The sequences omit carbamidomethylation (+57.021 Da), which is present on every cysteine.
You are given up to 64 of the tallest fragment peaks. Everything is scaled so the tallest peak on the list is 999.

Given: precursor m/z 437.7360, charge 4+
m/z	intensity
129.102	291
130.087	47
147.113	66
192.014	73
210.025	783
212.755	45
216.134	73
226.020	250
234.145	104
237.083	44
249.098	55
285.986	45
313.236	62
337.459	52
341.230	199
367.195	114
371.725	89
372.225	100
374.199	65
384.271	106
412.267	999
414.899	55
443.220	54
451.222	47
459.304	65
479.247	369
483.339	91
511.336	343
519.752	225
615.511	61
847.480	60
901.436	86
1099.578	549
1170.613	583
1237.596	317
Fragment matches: 412.27 -> b4; 1170.61 -> b11; 1099.58 -> b10; 479.25 -> y5; 511.34 -> b5; 1237.60 -> y12; 129.10 -> y1-H2O; 519.75 -> y10++; 341.23 -> b3; 367.20 -> b10+++; 384.27 -> a4; 234.15 -> y2; 483.34 -> a5; 901.44 -> y9; 216.13 -> y2-H2O; 147.11 -> y1; 313.24 -> a3; 130.09 -> y1-NH3; 451.22 -> y9++
Hits:
- RALAVAQHHDAVSGTSK, probability 99%
Modified residues: none | Explained intensity: 71% | Taxon: Nematostella vectensis | Neutral mass: 1746.915 Da

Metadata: Species of origin: Nematostella vectensis. Proteins were subjected to digestion with trypsin. Source instrument: Q Exactive. Fragment peaks have been charge-reduced to 1+ wherever their charge could be determined.